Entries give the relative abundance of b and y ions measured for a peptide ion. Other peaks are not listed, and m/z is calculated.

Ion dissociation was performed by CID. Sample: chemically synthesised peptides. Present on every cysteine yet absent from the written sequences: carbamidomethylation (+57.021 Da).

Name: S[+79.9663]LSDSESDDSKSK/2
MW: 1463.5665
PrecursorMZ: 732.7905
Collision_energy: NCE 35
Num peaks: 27
234.145 7 y2
281.090 4 b2
340.167 1 y6²⁺
362.240 2 y3
368.122 2 b3
449.272 33 y4
483.149 7 b4
491.720 13 y9²⁺
549.233 9 y10²⁺
564.299 30 y5
570.181 5 b5
592.749 100 y11²⁺
649.291 37 y12²⁺
659.738 8 b12²⁺
679.326 11 y6
699.223 3 b6
766.358 33 y7
786.255 1 b7
895.400 12 y8
901.282 5 b8
982.432 43 y9
1016.309 8 b9
1097.459 17 y10
1103.341 1 b10
1184.491 7 y11
1231.436 5 b11
1318.468 2 b12

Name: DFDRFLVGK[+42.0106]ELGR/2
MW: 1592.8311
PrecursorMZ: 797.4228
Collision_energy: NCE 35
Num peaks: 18
345.224 6 y3
474.267 2 y4
534.231 3 b4
608.862 52 y10²⁺
644.373 2 y5
666.375 3 y11²⁺
681.299 1 b5
701.394 16 y6
739.909 100 y12²⁺
800.462 3 y7
893.452 7 b7
913.547 7 y8
950.473 2 b8
1060.615 14 y9
1120.579 3 b9
1249.621 9 b10
1362.705 2 b11
1419.727 3 b12

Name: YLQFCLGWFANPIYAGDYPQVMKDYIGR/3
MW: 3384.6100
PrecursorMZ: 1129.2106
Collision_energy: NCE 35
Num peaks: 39
405.213 2 b3
508.288 3 y4
552.282 2 b4
603.819 6 y10²⁺
623.315 2 y5
685.350 8 y11²⁺
712.312 3 b5
751.410 2 y6
771.375 7 y13²⁺
806.893 8 y14²⁺
825.396 6 b6
882.418 7 b7
888.425 12 y15²⁺
944.967 1 y16²⁺
981.519 2 y8
993.493 37 y17²⁺
1050.515 44 y18²⁺
1068.497 11 b8
1086.033 54 y19²⁺
1109.577 2 y9
1159.567 64 y20²⁺
1206.630 7 y10
1215.566 8 b9
1252.607 41 y21²⁺
1281.118 100 y22²⁺
1286.603 5 b10
1337.660 35 y23²⁺
1369.693 10 y11
1400.646 5 b11
1417.675 34 y24²⁺
1439.672 1 b24²⁺
1484.720 2 y12
1491.209 39 y25²⁺
1541.742 4 y13
1555.239 10 y26²⁺
1610.782 1 b13
1611.781 2 y27²⁺
1612.779 3 y14
1775.842 2 y15

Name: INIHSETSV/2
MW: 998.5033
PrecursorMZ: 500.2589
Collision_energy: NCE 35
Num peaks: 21
205.118 48 y2
228.134 24 b2
283.158 1 b5²⁺
306.166 21 y3
330.153 9 y6²⁺
341.218 4 b3
347.680 4 b6²⁺
386.695 7 y7²⁺
398.203 11 b7²⁺
435.209 11 y4
441.719 44 b8²⁺
443.717 6 y8²⁺
478.277 100 b4
522.241 19 y5
565.309 7 b5
659.299 15 y6
694.352 40 b6
772.384 29 y7
795.400 89 b7
882.432 71 b8
886.427 9 y8

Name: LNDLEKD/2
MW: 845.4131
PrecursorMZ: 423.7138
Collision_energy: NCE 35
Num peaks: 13
134.045 12 y1
228.134 38 b2
262.140 25 y2
310.150 6 y5²⁺
343.161 44 b3
357.195 19 b6²⁺
367.172 12 y6²⁺
391.182 50 y3
504.266 19 y4
585.288 25 b5
619.293 100 y5
713.383 19 b6
733.336 19 y6

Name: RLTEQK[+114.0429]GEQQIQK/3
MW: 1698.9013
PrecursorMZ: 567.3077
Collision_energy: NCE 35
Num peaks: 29
258.661 17 y4²⁺
270.192 12 b2
275.171 14 y2
322.690 1 y5²⁺
371.240 24 b3
387.211 1 y6²⁺
388.255 17 y3
415.722 2 y7²⁺
435.743 44 b6²⁺
464.254 6 b7²⁺
500.283 51 b4
516.314 18 y4
536.791 32 y8²⁺
592.805 13 b9²⁺
600.820 19 y9²⁺
628.341 82 b5
644.373 34 y5
656.834 41 b10²⁺
665.341 2 y10²⁺
713.376 37 b11²⁺
715.865 3 y11²⁺
773.415 23 y6
777.405 37 b12²⁺
830.437 100 y7
870.479 8 b6
927.501 5 b7
1056.543 4 b8
1072.575 4 y8
1184.602 2 b9

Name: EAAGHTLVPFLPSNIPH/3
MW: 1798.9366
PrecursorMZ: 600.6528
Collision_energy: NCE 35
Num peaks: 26
253.130 4 y2
272.124 1 b3
332.674 38 y6²⁺
389.216 11 y7²⁺
390.206 2 b8²⁺
438.732 4 b9²⁺
462.751 1 y8²⁺
480.257 2 y4
511.277 48 y9²⁺
512.267 16 b10²⁺
560.811 4 y10²⁺
567.252 5 b6
568.809 80 b11²⁺
617.353 2 y11²⁺
660.851 1 b13²⁺
664.341 100 y6
680.336 1 b7
736.406 1 y13²⁺
774.414 3 b15²⁺
777.425 5 y7
779.405 22 b8
800.436 2 y15²⁺
924.494 2 y8
1021.547 2 y9
1023.526 8 b10
1136.610 12 b11

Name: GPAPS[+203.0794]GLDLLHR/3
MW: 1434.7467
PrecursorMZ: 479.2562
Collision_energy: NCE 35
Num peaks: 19
155.081 6 b2
156.593 1 y2²⁺
175.119 2 y1
213.135 2 y3²⁺
226.119 15 b3
269.677 5 y4²⁺
312.178 7 y2
327.190 2 y5²⁺
412.243 51 y7²⁺
425.262 7 y3
538.346 5 y4
605.825 100 y9²⁺
613.283 10 b5
631.325 3 b11²⁺
641.344 40 y10²⁺
653.373 3 y5
689.870 2 y11²⁺
823.478 2 y7
898.415 2 b8

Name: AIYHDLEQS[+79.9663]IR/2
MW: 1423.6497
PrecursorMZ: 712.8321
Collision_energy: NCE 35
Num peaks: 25
288.203 39 y2
300.642 16 b5²⁺
348.192 7 b3
356.655 8 y5²⁺
357.184 30 b6²⁺
413.197 4 y6²⁺
421.706 3 b7²⁺
455.201 18 y3
470.710 4 y7²⁺
485.251 74 b4
539.240 54 y8²⁺
569.234 3 b9²⁺
583.260 14 y4
600.278 48 b5
620.772 89 y9²⁺
625.776 7 b10²⁺
677.314 15 y10²⁺
825.387 33 y6
842.404 100 b7
940.414 39 y7
970.463 28 b8
1077.472 15 y8
1137.461 2 b9
1240.536 10 y9
1250.545 4 b10

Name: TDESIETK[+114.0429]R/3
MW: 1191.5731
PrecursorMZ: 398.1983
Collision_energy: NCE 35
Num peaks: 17
175.119 17 y1
209.132 1 y2²⁺
217.082 77 b2
259.656 44 y3²⁺
324.177 37 y4²⁺
346.124 22 b3
380.719 54 y5²⁺
417.257 23 y2
424.235 28 y6²⁺
433.157 20 b4
488.757 100 y7²⁺
518.305 77 y3
546.241 96 b5
647.347 29 y4
675.283 6 b6
760.431 4 y5
776.331 4 b7

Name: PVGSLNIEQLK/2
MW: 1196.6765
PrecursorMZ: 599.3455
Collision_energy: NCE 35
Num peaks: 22
197.128 10 b2
254.150 6 b3
260.197 7 y2
341.182 7 b4
388.255 3 y3
429.258 1 y7²⁺
454.266 6 b5
472.774 2 y8²⁺
501.285 2 y9²⁺
517.298 22 y4
550.819 18 y10²⁺
568.309 13 b6
630.382 9 y5
681.393 7 b7
744.425 23 y6
810.436 6 b8
857.509 14 y7
938.494 9 b9
944.541 9 y8
1001.563 100 y9
1051.578 9 b10
1100.631 10 y10

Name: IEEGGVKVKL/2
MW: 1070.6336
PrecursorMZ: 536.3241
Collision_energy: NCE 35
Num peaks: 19
243.134 66 b2
260.197 17 y2
359.265 11 y3
372.177 11 b3
406.729 9 b8²⁺
415.261 49 y8²⁺
429.198 6 b4
470.777 83 b9²⁺
479.782 83 y9²⁺
487.360 20 y4
585.288 9 b6
586.429 9 y5
643.450 11 y6
700.472 51 y7
713.383 11 b7
812.451 51 b8
829.514 100 y8
940.546 9 b9
958.557 14 y9